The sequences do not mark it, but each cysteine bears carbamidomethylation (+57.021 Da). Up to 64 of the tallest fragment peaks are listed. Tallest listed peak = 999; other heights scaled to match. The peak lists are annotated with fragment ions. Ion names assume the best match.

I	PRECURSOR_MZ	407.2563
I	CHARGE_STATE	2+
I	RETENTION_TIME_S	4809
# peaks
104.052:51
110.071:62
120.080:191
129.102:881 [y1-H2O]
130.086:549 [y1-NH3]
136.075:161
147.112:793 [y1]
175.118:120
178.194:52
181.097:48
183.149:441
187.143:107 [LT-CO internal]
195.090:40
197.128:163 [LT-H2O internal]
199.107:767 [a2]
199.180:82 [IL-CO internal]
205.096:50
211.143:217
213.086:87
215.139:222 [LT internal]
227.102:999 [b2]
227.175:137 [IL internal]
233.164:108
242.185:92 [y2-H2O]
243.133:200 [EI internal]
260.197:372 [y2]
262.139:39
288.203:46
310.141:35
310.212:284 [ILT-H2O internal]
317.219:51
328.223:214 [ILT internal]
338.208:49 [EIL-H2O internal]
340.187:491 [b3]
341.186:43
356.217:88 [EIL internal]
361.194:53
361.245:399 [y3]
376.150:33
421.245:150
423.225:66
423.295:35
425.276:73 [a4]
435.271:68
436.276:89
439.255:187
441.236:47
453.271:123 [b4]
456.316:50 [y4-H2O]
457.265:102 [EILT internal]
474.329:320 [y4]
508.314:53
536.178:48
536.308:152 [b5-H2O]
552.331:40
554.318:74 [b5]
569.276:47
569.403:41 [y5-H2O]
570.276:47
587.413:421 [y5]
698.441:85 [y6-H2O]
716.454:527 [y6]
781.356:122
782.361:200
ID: PEILTLK - 99%
Monoisotopic mass: 812.5008 Da
Precursor mass error: -3.3 ppm
Explained intensity: 74%
Cleavages seen: 6 of 6
From protein: Autotaxin (ENPP2, Q13822)
Residues: 847-853
Peptide ends: one end was not made by the enzyme
Order not shown by the fragments: none

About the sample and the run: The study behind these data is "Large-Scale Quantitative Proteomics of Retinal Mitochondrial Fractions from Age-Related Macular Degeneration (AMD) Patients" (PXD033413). Sample origin: Homo sapiens. Sample conditions: material: retinal pigment epithelium, organelle-enriched fraction; clinical group: early AMD (Minnesota Grading System stage 2). Digested with trypsin. Measured on Orbitrap Fusion Lumos.